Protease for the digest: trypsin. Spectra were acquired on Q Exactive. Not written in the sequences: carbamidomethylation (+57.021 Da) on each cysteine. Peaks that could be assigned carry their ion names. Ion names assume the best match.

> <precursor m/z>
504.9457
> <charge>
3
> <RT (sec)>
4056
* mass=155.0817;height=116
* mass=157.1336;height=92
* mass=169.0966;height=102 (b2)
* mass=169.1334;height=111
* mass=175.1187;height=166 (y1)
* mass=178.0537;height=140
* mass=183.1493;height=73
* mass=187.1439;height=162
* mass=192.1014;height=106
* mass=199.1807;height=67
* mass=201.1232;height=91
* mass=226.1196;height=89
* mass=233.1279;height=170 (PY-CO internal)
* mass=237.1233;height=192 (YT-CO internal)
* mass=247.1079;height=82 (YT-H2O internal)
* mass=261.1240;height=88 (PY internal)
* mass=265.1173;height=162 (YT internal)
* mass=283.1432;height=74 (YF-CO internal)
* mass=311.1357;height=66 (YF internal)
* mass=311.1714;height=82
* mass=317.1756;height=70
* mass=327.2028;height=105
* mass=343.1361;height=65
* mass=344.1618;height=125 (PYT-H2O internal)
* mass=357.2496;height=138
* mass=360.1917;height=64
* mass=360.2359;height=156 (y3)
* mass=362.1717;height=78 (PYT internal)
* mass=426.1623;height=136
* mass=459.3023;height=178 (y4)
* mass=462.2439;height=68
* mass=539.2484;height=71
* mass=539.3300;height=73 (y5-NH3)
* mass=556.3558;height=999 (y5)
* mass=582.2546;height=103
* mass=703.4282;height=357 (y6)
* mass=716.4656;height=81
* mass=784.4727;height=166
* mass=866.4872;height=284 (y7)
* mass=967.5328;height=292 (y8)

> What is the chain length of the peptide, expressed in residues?
The peptide is 13 residues long.

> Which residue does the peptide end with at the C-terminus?
Arginine, i.e. R.

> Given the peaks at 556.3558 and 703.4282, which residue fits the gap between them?
Gap 147.0724: phenylalanine (F), residue mass 147.0684.

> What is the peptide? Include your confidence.
APYTLTYFPVKGR
Match confidence: 0.99